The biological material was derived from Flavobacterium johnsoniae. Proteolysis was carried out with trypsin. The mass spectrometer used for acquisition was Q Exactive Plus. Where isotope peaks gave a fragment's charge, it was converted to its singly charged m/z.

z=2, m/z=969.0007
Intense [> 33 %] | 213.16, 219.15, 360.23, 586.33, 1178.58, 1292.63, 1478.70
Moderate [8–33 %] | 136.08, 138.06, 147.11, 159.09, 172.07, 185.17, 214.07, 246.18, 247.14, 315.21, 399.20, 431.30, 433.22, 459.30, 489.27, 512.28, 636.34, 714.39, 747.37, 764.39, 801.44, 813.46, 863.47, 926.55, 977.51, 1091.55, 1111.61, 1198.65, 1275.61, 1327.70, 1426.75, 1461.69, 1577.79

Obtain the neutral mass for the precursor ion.
In daltons, 1935.987, from (m/z − 1.00728) × 2.

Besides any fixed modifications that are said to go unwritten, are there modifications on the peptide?
Negative.

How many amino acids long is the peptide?
Residue count: 16.

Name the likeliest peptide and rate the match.
LVFVWNSNNVQFQDVK
ID confidence: confident, 99%

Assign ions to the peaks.
| m/z | ion |
|---|---|
| 147.11 | y1 |
| 159.09 | immonium W |
| 185.17 | a2 |
| 213.16 | b2 |
| 219.15 | VF-CO internal |
| 246.18 | y2 |
| 247.14 | VF internal |
| 360.23 | b3 |
| 431.30 | a4 |
| 459.30 | b4 |
| 489.27 | y4 |
| 636.34 | y5 |
| 747.37 | y6-NH3 |
| 764.39 | y6 |
| 863.47 | y7 |
| 977.51 | y8 |
| 1091.55 | y9 |
| 1178.58 | y10 |
| 1275.61 | y11-NH3 |
| 1292.63 | y11 |
| 1461.69 | y12-NH3 |
| 1478.70 | y12 |
| 1577.79 | y13 |

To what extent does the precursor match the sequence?
The calculated m/z is 968.9994, so the error is +1.3 ppm.

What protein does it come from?
Exopolygalacturonase (BKM63_20475, A0A1J7CFJ6), residues 189 to 204.